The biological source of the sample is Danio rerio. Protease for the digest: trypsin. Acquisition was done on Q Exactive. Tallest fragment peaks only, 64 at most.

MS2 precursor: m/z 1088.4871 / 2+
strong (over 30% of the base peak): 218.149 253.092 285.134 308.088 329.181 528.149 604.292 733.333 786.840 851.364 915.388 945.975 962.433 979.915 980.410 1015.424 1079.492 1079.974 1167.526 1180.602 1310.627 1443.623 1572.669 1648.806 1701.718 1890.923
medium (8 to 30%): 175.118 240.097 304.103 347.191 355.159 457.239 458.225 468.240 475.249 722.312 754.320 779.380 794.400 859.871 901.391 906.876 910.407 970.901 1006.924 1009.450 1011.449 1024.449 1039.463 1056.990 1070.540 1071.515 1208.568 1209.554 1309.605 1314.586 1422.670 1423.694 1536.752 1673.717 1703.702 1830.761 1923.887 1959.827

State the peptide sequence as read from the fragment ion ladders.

The neutral mass calculated from the precursor m/z 1088.4871 and charge 2+ is 2174.960 Da.

The y-ion series, read from the C-terminus, with a start of 19.018 (water plus a proton):
y2 218.149: +199.131 = perhaps A + K (order unknown)
y3 347.191: +129.042 = E
y4 475.249: +128.058 = Q
y5 604.292: +129.043 = E
y6 733.333: +129.041 = E
y8 1009.450: +276.117 = perhaps E + F (order unknown)
y? 1422.670: +413.220 = an open gap
y? 1923.887: +501.217 = an open gap
Difference between MH+ and the last y ion: 252.08 = perhaps D + H (order unknown)

The b ladder begins at 1.007 (a proton) and is read from the N-terminus:
b2 253.092: +252.085 = perhaps D + H (order unknown)
b4 528.149: +275.057 = perhaps C(+57.02) + D (order unknown)
b6 754.320: +226.171 = maybe L/I + L/I
b7 910.407: +156.087 = R
b8 1039.463: +129.056 = E
b9 1167.526: +128.063 = Q
b10 1314.586: +147.060 = F
b11 1443.623: +129.037 = E
b12 1572.669: +129.046 = E
b13 1701.718: +129.049 = E

Sequence with mass gaps: <gap 252.085><gap 275.057><gap 226.171>REQFEEEQE<gap 199.131>.

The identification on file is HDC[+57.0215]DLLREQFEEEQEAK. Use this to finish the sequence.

Gap 252.085 -> HD (252.086)
Gap 275.057 -> C[+57.0215]D (275.058)
Gap 226.171 -> LL (226.168)
Gap 199.131 -> AK (199.132)
Peptide mass: 2174.954 Da (calculated).

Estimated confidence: confident, 99%
Marked peaks:
- 218.149: y2
- 253.092: b2
- 329.181: y3-H2O
- 347.191: y3
- 457.239: y4-H2O
- 458.225: y4-NH3
- 475.249: y4
- 528.149: b4
- 604.292: y5
- 722.312: b11^2
- 733.333: y6
- 754.320: b6
- 786.840: b12^2
- 851.364: b13^2
- 906.876: b14-NH3^2
- 910.407: b7
- 915.388: b14^2
- 962.433: y15^2
- 970.901: b15-H2O^2
- 979.915: b15^2
- 980.410: b15^2 isotope
- 1006.924: b16-NH3^2
- 1009.450: y8
- 1011.449: y16-NH3^2
- 1015.424: b16^2
- 1039.463: b8
- 1079.492: prec-H2O^2
- 1079.974: prec-NH3^2
- 1167.526: b9
- 1314.586: b10
- 1422.670: y11
- 1443.623: b11
- 1572.669: b12
- 1648.806: y13
- 1673.717: a13
- 1701.718: b13
- 1923.887: y15